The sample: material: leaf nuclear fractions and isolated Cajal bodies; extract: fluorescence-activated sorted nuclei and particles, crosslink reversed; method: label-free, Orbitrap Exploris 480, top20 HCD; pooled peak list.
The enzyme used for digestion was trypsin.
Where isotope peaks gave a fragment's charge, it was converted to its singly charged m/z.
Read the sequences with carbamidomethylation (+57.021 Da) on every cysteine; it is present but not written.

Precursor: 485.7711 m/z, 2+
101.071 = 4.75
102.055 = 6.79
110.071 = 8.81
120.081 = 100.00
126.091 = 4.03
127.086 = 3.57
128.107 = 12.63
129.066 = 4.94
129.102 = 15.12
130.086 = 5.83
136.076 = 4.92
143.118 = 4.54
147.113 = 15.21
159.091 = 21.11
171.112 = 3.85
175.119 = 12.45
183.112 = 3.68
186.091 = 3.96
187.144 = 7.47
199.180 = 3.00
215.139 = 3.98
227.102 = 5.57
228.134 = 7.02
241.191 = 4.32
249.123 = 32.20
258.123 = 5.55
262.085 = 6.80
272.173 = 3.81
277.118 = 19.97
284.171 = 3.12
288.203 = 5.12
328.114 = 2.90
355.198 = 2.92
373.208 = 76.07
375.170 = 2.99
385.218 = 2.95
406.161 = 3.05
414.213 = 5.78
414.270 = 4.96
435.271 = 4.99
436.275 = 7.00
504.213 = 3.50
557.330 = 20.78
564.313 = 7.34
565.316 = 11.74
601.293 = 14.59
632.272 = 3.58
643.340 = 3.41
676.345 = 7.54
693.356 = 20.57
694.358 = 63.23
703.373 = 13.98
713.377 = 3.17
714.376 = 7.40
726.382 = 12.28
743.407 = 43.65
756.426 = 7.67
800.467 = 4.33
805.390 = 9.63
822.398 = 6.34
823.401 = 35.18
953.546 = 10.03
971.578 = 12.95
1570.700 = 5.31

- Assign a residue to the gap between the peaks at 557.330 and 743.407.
  A gap of 186.077 fits tryptophan (W), residue mass 186.079.

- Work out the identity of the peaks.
  147.113 y1 +K; 373.208 y3 +PE; 557.330 y5 +AI; 743.407 y6 +W; 129.066 b2 +AG; 228.134 b3 +V; 414.213 b4 +W; 129.102 y1-H2O; 130.086 y1-NH3; 355.198 y3-H2O; 726.382 y6-NH3; 101.071 a2; 102.055 immonium E; 159.091 immonium W

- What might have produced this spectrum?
  AGVWAIPEK (prob. 0.99)

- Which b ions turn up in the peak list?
  b2, b3 and b4.

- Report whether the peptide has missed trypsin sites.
  Count: 0.

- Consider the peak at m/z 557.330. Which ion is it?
  m/z 557.330 is y5: the last 5 residues (AIPEK), charge 1+.

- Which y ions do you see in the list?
  y1, y3, y5 and y6.